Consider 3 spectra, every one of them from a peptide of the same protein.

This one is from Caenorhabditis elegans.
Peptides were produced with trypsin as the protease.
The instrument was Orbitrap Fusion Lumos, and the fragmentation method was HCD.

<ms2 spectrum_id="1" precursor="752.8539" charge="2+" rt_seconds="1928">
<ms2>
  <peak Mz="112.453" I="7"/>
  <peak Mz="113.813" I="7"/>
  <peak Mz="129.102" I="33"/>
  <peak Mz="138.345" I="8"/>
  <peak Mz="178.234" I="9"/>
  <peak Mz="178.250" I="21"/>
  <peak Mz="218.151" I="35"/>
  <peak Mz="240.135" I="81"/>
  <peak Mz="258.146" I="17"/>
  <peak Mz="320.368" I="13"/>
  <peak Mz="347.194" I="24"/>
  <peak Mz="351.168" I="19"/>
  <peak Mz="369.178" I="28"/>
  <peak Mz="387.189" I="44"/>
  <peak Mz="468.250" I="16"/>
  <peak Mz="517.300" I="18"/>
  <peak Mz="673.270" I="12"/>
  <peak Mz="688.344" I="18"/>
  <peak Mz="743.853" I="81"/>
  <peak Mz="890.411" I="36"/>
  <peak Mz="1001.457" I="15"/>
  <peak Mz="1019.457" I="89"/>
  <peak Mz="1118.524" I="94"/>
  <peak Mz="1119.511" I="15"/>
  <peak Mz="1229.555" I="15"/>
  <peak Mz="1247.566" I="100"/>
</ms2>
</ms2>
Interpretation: EKEVEDEEAVEAK, secure, 99%
Peak labels:
ion	m/z
y11	1247.566
y10	1118.524
y9	1019.457
b2-H2O	240.135
precursor-H2O++	743.853
b3	387.189
y8	890.411
y2	218.151
y1-H2O	129.102
b3-H2O	369.178
y3	347.194
y5	517.300
b2	258.146
b4-H2O	468.250
y11-H2O	1229.555

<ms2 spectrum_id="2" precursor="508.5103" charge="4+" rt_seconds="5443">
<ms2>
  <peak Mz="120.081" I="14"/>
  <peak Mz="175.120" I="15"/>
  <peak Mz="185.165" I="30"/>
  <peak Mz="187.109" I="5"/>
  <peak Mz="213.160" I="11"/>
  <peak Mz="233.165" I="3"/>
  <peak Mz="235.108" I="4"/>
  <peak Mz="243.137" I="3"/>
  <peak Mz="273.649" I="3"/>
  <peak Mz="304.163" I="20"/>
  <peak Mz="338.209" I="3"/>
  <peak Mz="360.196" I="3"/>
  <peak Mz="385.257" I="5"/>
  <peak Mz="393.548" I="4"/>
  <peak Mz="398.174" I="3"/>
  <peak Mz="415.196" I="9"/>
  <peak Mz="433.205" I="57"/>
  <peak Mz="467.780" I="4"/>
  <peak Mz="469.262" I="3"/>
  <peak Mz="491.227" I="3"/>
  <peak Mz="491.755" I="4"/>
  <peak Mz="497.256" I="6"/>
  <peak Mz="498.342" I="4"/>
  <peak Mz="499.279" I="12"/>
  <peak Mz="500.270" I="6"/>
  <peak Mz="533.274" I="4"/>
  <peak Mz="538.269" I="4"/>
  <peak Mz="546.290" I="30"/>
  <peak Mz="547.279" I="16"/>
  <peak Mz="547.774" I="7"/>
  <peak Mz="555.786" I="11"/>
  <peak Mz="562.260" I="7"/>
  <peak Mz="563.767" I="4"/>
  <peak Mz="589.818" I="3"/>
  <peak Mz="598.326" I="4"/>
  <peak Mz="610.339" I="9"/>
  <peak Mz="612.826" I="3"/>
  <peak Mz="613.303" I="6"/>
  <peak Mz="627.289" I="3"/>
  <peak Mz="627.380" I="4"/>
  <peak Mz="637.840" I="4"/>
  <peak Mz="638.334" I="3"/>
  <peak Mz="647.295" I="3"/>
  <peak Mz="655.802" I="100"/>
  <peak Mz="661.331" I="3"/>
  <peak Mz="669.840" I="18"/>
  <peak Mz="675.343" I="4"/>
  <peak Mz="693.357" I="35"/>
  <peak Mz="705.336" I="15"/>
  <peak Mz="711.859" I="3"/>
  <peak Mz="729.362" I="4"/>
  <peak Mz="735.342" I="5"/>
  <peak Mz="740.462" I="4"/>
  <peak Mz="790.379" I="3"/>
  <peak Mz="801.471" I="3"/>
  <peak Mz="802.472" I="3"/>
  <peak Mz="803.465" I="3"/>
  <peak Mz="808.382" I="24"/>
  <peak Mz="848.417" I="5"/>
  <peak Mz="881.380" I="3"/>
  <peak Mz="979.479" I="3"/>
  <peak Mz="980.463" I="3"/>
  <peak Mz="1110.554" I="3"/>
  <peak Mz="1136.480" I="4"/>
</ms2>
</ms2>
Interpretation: IVM(ox)HIKEDQIDFLEER, secure, 99%
Peak labels:
ion	m/z
y3	433.205
y5	693.357
a2	185.165
y4	546.290
y6	808.382
y2	304.163
b11++	669.840
y1	175.120
imm F	120.081
b2	213.160
b9++	555.786
y3-H2O	415.196
b5	610.339
b4	497.256
y5-H2O	675.343
b8++	491.755
b3	360.196
a4	469.262
b9	1110.554
b11-NH3++	661.331
int(LE)	243.137
y4++	273.649
y6-H2O	790.379

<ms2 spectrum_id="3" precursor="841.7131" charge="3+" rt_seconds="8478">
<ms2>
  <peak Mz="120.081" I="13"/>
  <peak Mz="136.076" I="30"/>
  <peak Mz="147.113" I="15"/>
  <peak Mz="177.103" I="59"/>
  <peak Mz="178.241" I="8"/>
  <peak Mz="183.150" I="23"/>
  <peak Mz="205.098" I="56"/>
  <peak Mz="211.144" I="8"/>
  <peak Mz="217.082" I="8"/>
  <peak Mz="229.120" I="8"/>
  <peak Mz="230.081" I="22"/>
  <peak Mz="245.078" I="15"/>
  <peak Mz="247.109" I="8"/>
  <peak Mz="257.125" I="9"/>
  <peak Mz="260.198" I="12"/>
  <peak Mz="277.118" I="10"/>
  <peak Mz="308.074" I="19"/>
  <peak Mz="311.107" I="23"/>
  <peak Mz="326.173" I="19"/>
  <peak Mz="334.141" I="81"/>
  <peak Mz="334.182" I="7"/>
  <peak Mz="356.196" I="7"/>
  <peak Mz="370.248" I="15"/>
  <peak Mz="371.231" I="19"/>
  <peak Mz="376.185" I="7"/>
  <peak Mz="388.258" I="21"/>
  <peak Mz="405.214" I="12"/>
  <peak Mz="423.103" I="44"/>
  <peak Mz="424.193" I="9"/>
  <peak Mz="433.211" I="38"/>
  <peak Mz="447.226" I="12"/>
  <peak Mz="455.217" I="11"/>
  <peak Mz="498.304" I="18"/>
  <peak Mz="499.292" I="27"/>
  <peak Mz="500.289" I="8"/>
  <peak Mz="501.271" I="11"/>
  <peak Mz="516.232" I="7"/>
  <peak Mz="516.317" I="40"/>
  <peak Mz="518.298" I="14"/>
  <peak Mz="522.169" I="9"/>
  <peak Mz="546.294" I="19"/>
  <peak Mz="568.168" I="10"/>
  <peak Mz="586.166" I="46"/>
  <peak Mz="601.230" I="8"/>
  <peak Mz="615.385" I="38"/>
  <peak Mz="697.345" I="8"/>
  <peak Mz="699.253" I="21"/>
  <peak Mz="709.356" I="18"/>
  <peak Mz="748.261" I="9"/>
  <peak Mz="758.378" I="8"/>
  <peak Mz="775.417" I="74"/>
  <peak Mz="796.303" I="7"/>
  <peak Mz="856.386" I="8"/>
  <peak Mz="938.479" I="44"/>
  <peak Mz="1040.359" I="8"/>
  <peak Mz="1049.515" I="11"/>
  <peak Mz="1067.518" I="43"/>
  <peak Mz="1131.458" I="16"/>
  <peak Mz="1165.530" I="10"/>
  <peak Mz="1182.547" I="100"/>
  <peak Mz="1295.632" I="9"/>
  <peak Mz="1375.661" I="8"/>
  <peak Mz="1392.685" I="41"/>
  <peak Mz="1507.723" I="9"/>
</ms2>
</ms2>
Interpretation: GFEVLYM(ox)C(cam)DPIDEYC(cam)VQQLK, secure, 99%
Peak labels:
ion	m/z
y9	1182.547
b3	334.141
y6	775.417
a2	177.103
b2	205.098
int(YM(ox)C(cam)D)	586.166
y7	938.479
int(M(ox)C(cam)D)	423.103
y8	1067.518
y11	1392.685
y4	516.317
y5	615.385
b4	433.211
imm Y	136.076
y4-NH3	499.292
int(PI-CO)	183.150
int(YM(ox))	311.107
y3	388.258
b5	546.294
int(M(ox)C(cam))	308.074
int(DPI)	326.173
y3-NH3	371.231
y4-H2O	498.304
b6	709.356
b9	1131.458
int(DE)	245.078
y1	147.113
y3-H2O	370.248
a5	518.298
imm F	120.081
a4	405.214
y2	260.198
y8-H2O	1049.515
int(PIDE)	455.217
y9-NH3	1165.530
int(FE)	277.118
y10	1295.632
y12	1507.723
int(QQ)	257.125
int(LYM(ox))	424.193
int(PI)	211.144
b7	856.386
y11-NH3	1375.661
int(EV)	229.120
int(DE-CO)	217.082
int(VQQ)	356.196
int(FEV)	376.185

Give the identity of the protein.
Heat shock protein 90 (hsp-90, Q18688).

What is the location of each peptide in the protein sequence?
IVMHIKEDQIDFLEER (174-189), EKEVEDEEAVEAK (215-227), GFEVLYMCDPIDEYCVQQLK (485-504).

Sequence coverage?
Together they cover 49 out of 702 residues (7%).